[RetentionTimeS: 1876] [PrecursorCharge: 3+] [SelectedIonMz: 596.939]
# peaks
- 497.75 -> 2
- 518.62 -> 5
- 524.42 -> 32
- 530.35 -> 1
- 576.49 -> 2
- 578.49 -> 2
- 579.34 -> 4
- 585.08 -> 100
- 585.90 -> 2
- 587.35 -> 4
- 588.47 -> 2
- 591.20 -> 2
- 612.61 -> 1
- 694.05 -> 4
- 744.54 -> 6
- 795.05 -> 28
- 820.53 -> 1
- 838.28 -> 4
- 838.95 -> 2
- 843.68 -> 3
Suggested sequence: ISTTYNDNRFEDGEK (confidence 90%)
Modified residues: none
Monoisotopic mass: 1787.7962 Da
Share of listed intensity explained: 37%
Cleavages seen: 5 of 14
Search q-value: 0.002
Source protein: DUF3048 domain-containing protein (SAMN02745229_01244, A0A1M5X2G3)
Species: Butyrivibrio fibrisolvens
Measured neutral mass: 1787.795 Da
Peaks accounted for:
- 497.75: y8++
- 694.05: y11++
- 744.54: y12++
- 795.05: y13++
- 838.28: y14++
- 524.42: b9-H2O++ or y13-H2O+++

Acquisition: Conditions of this sample: medium: YCFA medium. The digesting enzyme was trypsin. MS2 fragmentation method: CID. MS2 resolution: low (0.5 m/z tolerance).